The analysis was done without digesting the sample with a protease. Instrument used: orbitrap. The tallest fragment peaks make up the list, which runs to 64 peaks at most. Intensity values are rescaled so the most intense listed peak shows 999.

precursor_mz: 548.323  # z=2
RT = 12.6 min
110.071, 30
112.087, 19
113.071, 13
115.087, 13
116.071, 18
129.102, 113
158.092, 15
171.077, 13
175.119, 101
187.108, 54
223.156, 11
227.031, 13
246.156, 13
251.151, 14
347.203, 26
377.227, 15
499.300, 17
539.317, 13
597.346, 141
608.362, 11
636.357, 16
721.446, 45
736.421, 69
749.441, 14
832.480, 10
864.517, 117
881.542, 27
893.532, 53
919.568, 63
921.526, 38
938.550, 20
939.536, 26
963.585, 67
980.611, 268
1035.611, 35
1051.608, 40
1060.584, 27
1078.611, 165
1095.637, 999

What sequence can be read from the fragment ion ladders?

The neutral mass calculated from the precursor m/z 548.323 and charge 2+ is 1094.631 Da.

From a start of water plus a proton (19.018), the y ions read from the C-terminal end:
y1 175.119: +156.101 = R
y2 246.156: +71.037 = A
y3 347.203: +101.047 = T
y5 597.346: +250.143 = a gap that fits H + L/I (order open)
y7 881.542: +284.196 = a gap that fits K + R (order open)
y8 980.611: +99.069 = V
Last y ion to whole peptide (MH+): 115.03 = D

b series, read from the N-terminus, starting from a proton (1.007):
b 499.300: +498.293 = a gap, not read here
b 636.357: +137.057 = H
b 749.441: +113.084 = L/I
b 921.526: +172.085 = a gap that fits A + T (order open)
Last b ion to whole peptide (MH+, less water): 156.10 = R

What the steps support is DV<gap 284.196>HLTAR; they leave the rest open. L is written for L/I.

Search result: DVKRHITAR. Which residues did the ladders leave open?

KR weighs 284.196, for the gap of 284.196.
Whole peptide: calculated 1094.631 Da, measured 1094.631.

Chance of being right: 99%
What each peak is: 110.071 is imm(H); 112.087 is imm(R-NH3); 158.092 is y1-NH3; 175.119 is y1; 187.108 is a2; 246.156 is y2; 347.203 is y3; 377.227 is y6 2+; 499.300 is b4; 539.317 is prec-H2O 2+; 597.346 is y5; 608.362 is a5; 636.357 is b5; 721.446 is a6; 736.421 is y6-NH3; 749.441 is b6; 832.480 is b7-H2O; 864.517 is y7-NH3; 881.542 is y7; 893.532 is a8; 921.526 is b8; 963.585 is y8-NH3; 980.611 is y8; 1095.637 is prec